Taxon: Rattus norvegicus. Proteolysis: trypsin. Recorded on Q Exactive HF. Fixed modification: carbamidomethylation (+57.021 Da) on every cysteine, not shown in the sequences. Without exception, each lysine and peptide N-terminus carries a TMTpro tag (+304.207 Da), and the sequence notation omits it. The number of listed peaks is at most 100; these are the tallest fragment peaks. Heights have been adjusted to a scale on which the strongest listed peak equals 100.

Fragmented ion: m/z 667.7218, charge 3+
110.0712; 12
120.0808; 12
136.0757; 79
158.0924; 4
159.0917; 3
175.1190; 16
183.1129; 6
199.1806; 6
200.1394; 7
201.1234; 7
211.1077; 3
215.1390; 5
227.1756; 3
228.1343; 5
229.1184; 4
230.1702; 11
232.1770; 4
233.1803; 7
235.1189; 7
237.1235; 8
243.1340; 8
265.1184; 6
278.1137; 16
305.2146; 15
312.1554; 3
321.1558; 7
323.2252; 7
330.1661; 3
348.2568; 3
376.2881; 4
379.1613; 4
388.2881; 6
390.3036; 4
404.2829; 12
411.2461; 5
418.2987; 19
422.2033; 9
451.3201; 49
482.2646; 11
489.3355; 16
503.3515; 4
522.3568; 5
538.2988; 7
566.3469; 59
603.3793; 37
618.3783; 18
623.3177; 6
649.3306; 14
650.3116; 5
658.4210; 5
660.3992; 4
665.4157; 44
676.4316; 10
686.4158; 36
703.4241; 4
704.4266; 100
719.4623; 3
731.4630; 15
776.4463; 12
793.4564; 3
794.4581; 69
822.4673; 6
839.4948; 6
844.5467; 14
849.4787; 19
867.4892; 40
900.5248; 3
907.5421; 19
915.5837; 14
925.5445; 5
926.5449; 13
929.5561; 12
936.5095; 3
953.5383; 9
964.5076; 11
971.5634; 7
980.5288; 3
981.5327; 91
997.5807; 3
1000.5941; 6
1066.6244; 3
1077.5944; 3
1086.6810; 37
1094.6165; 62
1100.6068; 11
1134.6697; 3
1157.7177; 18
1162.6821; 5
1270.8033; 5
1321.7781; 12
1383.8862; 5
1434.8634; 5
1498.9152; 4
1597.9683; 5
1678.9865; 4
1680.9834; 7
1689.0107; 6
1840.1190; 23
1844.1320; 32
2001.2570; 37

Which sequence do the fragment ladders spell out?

Precursor m/z 667.7218, charge 3+, neutral mass 2000.144 Da.

The y series goes from the C-terminus, and its starting value is water plus a proton (19.018):
y1 451.3201: +432.3023 = K(+304.21)
y2 566.3469: +115.0268 = D
y3 665.4157: +99.0688 = V
y4 794.4581: +129.0424 = E
y5 907.5421: +113.0840 = L/I
y7 1134.6697: +227.1276 = a gap that fits A + R, or L/I + N, or Q + V (order open)
MH+ exceeds the last y ion by 866.48, corresponding to a gap, left open

Reading the b ions from the N-terminus, with a proton (1.007) as the start:
b1 418.2987: +417.2914 = L/I with the terminal +304.21
b2 489.3355: +71.0368 = A
b3 603.3793: +114.0438 = N
b4 704.4266: +101.0473 = T
b5 867.4892: +163.0626 = Y
b6 981.5327: +114.0435 = N
b7 1094.6165: +113.0838 = L/I

The match is the peptide IANTYNLIEVDK. Its calculated mass is 2000.144 Da. The masses do not tell L from I, so that choice is not read from the ladders.

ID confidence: 99%
Assignments:
b4 704.4266
b6 981.5327
Y immonium 136.0757
y4 794.4581
b7 1094.6165
y2 566.3469
y1 451.3201
y3 665.4157
b5 867.4892
b3 603.3793
b4-H2O 686.4158
b1 418.2987
y5 907.5421
b5-H2O 849.4787
b2 489.3355
internal-YN 278.1137
tag ion 305.2146
y4-H2O 776.4463
b6-NH3 964.5076
a4 676.4316
a6 953.5383
internal-IE 243.1340
internal-TY-CO 237.1235
internal-NL-CO 200.1394
internal-EV-CO 201.1234
internal-TY 265.1184
internal-LI-CO 199.1806
a5 839.4948
internal-NL 228.1343
internal-IE-CO 215.1390
internal-NTY 379.1613
a1 390.3036
internal-EV 229.1184
b7-NH3 1077.5944
internal-EV-H2O 211.1077
a7 1066.6244
internal-LI 227.1756
y7 1134.6697